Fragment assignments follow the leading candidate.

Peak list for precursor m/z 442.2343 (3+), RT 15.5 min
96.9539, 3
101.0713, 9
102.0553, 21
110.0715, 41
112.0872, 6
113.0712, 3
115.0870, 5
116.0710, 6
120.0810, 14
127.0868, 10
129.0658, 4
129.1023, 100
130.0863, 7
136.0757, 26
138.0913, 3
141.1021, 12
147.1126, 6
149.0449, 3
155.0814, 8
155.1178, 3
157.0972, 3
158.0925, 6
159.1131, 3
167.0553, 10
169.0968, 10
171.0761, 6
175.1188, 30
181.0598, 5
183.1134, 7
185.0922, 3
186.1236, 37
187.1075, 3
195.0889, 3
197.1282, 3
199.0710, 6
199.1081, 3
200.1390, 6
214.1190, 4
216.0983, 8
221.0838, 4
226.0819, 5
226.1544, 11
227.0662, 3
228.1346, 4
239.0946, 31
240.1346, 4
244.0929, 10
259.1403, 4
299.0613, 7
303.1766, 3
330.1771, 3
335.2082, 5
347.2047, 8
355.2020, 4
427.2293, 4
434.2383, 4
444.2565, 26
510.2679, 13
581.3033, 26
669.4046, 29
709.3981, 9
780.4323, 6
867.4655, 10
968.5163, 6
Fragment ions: 175.1188 is y(1), 347.2047 is y(3), 510.2679 is y(4), 581.3033 is y(5), 709.3981 is y(6), 355.2020 is y(6)²⁺, 780.4323 is y(7), 867.4655 is y(8), 434.2383 is y(8)²⁺, 968.5163 is y(9), 228.1346 is b(2), 158.0925 is y(1)-NH3, 259.1403 is y(2)-NH3, 330.1771 is y(3)-NH3, 200.1390 is a(2), 102.0553 is imm. E, 112.0872 is imm. R-NH3, 136.0757 is imm. Y
Leading candidate: INETSAKAYATR
Posterior probability: 0.99
Precursor mass error: +2.1 ppm
Backbone bonds with an ion: 9 of 11
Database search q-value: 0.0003
Measured neutral mass: 1323.681 Da

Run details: Enzymatic digestion was performed using trypsin. Precursors were fragmented using HCD.